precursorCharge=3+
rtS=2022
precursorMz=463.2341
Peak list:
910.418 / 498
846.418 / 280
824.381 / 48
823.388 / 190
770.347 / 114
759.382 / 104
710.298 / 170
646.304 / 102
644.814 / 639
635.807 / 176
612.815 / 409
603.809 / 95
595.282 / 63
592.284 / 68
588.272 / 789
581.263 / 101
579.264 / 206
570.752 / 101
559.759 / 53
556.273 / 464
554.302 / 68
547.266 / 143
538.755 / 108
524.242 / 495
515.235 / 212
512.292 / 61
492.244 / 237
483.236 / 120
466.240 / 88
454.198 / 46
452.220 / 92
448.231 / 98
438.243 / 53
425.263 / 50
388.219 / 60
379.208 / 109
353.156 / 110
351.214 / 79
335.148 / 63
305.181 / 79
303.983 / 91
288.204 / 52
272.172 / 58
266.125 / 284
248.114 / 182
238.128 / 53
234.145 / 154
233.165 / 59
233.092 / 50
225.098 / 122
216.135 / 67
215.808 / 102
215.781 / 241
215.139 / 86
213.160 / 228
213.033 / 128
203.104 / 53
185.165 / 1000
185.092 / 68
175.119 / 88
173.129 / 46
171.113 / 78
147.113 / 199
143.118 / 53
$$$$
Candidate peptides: {"VLGAHSLEEM[Oxidation]ASK": "99%"}
PTMs: oxidation on M10
Molecular formula: C58H98N16O21S
Theoretical neutral mass: 1386.6813 Da
Precursor mass error: -0.6 ppm
Bonds covered: 12 of 12
Protein: 6-phosphogluconate dehydrogenase, decarboxylating (PGD, A0A3S5ZPM3)
Taxon: Bos taurus
Order taken from the database: none
Ions assigned: 147.113 y(1); 234.145 y(2); 305.181 y(3); 452.220 y(4); 581.263 y(5); 710.298 y(6); 823.388 y(7); 910.418 y(8); 524.242 y(9)²⁺; 559.759 y(10)²⁺; 588.272 y(11)²⁺; 644.814 y(12)²⁺; 213.160 b(2); 216.135 y(2)-H2O; 388.219 y(4)-CH4SO; 646.304 y(6)-CH4SO; 846.418 y(8)-CH4SO; 492.244 y(9)-CH4SO²⁺; 515.235 y(9)-H2O²⁺; 556.273 y(11)-CH4SO²⁺; 579.264 y(11)-H2O²⁺; 612.815 y(12)-CH4SO²⁺; 635.807 y(12)-H2O²⁺; 185.165 a(2); 143.118 internal LG-CO; 171.113 internal LG; 225.098 internal HS; 266.125 internal GAH; 353.156 internal GAHS; 379.208 internal LGAH

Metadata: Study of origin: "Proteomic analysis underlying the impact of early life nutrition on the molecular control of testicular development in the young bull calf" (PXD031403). Sample species: Bos taurus. Sample details: material: testes parenchyma. The digestion used trypsin. Which instrument and fragmentation? Q Exactive and HCD.